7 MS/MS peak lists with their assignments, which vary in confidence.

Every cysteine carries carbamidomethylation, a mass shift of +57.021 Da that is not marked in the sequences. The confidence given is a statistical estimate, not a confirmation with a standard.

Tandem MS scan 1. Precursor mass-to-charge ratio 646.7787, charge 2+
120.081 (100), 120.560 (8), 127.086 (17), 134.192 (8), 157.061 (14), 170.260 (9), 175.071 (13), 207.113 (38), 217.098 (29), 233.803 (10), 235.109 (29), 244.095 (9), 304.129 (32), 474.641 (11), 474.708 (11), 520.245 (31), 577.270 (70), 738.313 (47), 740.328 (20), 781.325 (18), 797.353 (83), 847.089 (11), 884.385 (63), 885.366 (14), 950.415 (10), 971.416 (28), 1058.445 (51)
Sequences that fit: {"YAERCDDHAR": 0.60}
Annotated peaks: 207.113 (a2), 217.098 (b2-H2O), 235.109 (b2), 520.245 (b4), 1058.445 (y8)

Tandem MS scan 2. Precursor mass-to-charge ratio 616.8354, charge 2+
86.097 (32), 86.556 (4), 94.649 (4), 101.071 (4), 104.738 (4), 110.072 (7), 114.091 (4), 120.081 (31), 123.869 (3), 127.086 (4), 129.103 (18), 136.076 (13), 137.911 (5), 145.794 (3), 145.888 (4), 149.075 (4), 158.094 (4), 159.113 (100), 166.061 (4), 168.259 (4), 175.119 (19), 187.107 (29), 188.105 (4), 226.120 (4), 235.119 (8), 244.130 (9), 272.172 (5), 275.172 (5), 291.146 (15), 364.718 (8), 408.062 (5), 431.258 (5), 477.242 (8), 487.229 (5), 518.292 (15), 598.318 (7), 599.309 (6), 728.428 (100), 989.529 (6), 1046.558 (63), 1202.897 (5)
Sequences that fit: {"SVGGGFPISGVAGK": 0.90}
Annotated peaks: 86.097 (L/I immonium), 120.081 (F immonium), 129.103 (y1-H2O), 159.113 (a2), 187.107 (b2), 226.120 (b3-H2O), 244.130 (b3), 275.172 (y3), 364.718 (y8++), 431.258 (y5), 487.229 (b6-H2O), 518.292 (y6), 728.428 (y8), 989.529 (y11), 1046.558 (y12)

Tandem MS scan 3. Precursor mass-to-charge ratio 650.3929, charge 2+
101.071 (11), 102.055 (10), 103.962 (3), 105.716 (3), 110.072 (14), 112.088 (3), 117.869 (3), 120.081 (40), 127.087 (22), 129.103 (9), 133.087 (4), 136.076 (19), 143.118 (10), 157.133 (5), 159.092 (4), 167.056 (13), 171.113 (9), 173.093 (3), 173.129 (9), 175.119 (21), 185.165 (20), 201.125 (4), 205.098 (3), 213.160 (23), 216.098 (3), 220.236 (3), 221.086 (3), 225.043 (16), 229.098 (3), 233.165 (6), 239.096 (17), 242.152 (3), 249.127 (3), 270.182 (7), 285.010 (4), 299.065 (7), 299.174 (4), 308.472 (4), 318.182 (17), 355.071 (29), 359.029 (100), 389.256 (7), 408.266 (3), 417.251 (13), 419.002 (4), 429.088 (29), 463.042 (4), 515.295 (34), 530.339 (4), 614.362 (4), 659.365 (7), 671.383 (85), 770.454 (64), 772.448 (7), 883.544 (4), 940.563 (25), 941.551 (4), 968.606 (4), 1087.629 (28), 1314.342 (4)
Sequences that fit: {"VLFGLVGVPVSGR": 0.99}
Annotated peaks: 112.088 (R-NH3 immonium), 120.081 (F immonium), 143.118 (int GL-CO), 171.113 (int GL), 175.119 (y1), 185.165 (a2), 205.098 (int FG), 213.160 (b2), 270.182 (int GLV), 299.174 (y6-NH3++), 318.182 (int LFG), 389.256 (a4), 417.251 (b4), 515.295 (y5), 530.339 (b5), 614.362 (y6), 671.383 (y7), 770.454 (y8), 883.544 (y9), 940.563 (y10), 1087.629 (y11)

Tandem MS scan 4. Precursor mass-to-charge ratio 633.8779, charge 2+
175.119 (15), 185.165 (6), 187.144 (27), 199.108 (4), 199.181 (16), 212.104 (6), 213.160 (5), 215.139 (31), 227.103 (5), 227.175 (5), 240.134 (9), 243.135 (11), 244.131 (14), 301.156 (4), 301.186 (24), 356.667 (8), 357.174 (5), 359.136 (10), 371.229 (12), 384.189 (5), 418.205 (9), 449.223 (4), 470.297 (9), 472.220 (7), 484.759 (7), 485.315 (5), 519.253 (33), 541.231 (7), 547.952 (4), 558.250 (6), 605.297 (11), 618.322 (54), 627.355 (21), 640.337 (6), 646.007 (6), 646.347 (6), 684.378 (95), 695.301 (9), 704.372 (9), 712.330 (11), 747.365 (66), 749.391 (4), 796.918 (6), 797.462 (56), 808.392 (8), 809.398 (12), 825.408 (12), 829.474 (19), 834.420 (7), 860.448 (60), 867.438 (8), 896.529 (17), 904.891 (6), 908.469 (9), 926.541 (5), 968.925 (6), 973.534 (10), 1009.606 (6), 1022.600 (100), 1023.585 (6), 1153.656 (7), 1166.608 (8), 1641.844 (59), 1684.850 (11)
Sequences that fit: {"ASVLVLGPGLGQR": 0.99}
Annotated peaks: 175.119 (y1), 212.104 (int GPG), 240.134 (b3-H2O), 371.229 (b4), 470.297 (b5), 627.355 (y6), 684.378 (y7), 797.462 (y8), 896.529 (y9), 1009.606 (y10)

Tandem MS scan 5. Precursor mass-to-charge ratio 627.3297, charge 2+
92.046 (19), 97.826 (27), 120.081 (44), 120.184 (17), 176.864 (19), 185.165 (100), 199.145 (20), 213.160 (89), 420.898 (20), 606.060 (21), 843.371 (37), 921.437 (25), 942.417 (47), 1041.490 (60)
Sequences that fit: {"VLVVDDSGFFR": 0.90}
Annotated peaks: 120.081 (F immonium), 185.165 (a2), 199.145 (int VV), 213.160 (b2), 843.371 (y7), 942.417 (y8), 1041.490 (y9)

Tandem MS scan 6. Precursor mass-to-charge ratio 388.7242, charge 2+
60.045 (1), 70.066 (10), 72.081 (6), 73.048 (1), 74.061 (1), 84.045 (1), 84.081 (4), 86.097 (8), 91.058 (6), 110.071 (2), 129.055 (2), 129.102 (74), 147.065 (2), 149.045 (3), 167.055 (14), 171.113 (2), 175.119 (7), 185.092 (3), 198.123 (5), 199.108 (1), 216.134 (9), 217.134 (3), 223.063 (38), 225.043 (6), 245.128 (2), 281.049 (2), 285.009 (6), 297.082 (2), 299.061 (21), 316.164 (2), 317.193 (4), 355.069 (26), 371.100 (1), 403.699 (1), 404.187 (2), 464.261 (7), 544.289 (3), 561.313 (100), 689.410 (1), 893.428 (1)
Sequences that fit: {"SKPFAAR": 0.99}
Annotated peaks: 60.045 (a1), 70.066 (P immonium), 84.081 (K-NH3 immonium), 175.119 (y1), 198.123 (b2-H2O), 199.108 (b2-NH3), 216.134 (b2), 316.164 (int PFA), 317.193 (y3), 464.261 (y4), 544.289 (y5-NH3), 561.313 (y5), 689.410 (y6)

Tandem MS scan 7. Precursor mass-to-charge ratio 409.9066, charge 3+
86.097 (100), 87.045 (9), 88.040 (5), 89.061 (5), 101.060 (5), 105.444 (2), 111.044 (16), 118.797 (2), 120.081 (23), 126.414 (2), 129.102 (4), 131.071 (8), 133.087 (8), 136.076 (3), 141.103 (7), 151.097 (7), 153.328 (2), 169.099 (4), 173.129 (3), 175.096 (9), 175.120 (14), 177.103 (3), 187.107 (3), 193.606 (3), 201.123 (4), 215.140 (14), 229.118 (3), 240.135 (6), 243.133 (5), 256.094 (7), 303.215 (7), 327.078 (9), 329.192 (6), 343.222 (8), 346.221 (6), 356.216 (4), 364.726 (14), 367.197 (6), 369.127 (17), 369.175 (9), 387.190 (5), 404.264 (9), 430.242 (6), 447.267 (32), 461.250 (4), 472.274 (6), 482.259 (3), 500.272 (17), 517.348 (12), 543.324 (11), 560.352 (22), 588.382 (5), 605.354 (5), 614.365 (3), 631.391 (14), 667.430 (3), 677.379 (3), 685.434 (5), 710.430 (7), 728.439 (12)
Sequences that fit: {"KEELVAASPRK": 0.75}
Annotated peaks: 86.097 (L/I immonium), 129.102 (y1-H2O), 240.135 (b2-H2O), 303.215 (y2), 364.726 (y7++), 369.175 (b3-H2O), 387.190 (b3), 472.274 (a4), 482.259 (b4-H2O), 500.272 (b4), 710.430 (y7-H2O), 728.439 (y7)

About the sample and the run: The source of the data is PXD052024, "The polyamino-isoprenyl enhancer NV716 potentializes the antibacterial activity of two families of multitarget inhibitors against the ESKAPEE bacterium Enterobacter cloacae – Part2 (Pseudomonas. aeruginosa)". This sample is of Pseudomonas aeruginosa BWHPSA046 origin. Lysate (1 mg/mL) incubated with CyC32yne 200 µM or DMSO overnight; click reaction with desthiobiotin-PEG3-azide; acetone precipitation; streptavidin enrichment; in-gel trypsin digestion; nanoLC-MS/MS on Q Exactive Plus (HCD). The protease here was trypsin. Instrument for these spectra: Q Exactive Plus. Peaks come from MaxQuant's processed lists, in which most multiply charged fragments are given as 1+.